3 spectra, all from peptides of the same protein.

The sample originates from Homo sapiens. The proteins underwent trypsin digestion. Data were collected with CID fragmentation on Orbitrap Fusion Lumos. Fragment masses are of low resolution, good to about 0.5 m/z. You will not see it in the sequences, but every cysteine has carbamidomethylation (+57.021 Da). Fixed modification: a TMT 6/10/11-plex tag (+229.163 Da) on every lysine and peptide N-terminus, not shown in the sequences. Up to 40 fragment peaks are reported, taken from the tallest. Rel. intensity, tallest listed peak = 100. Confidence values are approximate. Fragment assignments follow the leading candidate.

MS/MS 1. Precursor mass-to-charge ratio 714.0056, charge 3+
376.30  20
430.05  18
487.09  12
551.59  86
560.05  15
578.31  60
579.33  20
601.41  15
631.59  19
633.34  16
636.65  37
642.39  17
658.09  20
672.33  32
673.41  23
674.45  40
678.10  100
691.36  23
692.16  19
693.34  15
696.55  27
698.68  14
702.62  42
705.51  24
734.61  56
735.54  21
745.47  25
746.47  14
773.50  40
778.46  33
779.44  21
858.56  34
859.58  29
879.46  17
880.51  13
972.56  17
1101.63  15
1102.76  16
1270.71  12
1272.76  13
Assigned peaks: 551.59 -> b7++; 578.31 -> y4; 858.56 -> b5; 778.46 -> y6; 745.47 -> b4; 691.36 -> y5; 779.44 -> y6 13C; 579.33 -> y4 13C; 631.59 -> b8++; 430.05 -> b5++; 972.56 -> b6; 879.46 -> y7; 1101.63 -> b7; 698.68 -> y11++; 746.47 -> b4 13C
Proposed peptide: LECLLNECTSLCENR (firm)

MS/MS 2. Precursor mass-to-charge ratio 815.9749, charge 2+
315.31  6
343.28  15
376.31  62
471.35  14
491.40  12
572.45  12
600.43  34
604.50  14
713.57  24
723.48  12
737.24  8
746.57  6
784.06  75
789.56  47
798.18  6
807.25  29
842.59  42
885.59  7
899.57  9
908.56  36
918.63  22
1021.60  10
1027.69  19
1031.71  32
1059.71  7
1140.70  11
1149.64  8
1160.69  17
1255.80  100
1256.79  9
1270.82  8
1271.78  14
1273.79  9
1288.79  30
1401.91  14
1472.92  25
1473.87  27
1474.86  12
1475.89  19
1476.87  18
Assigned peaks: 1255.80 -> b9; 376.31 -> y1; 789.56 -> y5; 842.59 -> b5; 600.43 -> b3; 1031.71 -> y7; 1288.79 -> y9; 807.25 -> p-H2O++; 713.57 -> b4; 918.63 -> y6; 1027.69 -> b7; 1160.69 -> y8; 343.28 -> b1; 1271.78 -> y9-NH3; 604.50 -> y3; 471.35 -> b2; 491.40 -> y2; 572.45 -> a3; 1140.70 -> b8; 1256.79 -> b9 13C; 899.57 -> b6; 1270.82 -> y9-H2O; 315.31 -> a1
Proposed peptide: IQELEGQLDK (firm)

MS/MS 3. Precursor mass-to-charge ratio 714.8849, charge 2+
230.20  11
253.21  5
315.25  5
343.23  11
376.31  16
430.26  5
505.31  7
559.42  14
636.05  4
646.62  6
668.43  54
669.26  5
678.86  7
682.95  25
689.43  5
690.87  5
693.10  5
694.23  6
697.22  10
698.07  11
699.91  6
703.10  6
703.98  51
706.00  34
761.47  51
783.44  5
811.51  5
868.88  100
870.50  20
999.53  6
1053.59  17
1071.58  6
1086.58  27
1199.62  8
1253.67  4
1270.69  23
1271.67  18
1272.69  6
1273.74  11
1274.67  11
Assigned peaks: 668.43 -> y3; 761.47 -> b5; 706.00 -> p-H2O++; 1086.58 -> y7; 870.50 -> y5; 1053.59 -> b7; 376.31 -> y1; 559.42 -> b3; 343.23 -> b1; 505.31 -> y2; 999.53 -> y6; 783.44 -> y4; 430.26 -> b2; 669.26 -> y3 13C; 315.25 -> a1
Proposed peptide: LSESDYEK (firm)

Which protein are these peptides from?
Centromere protein F (CENPF, P49454).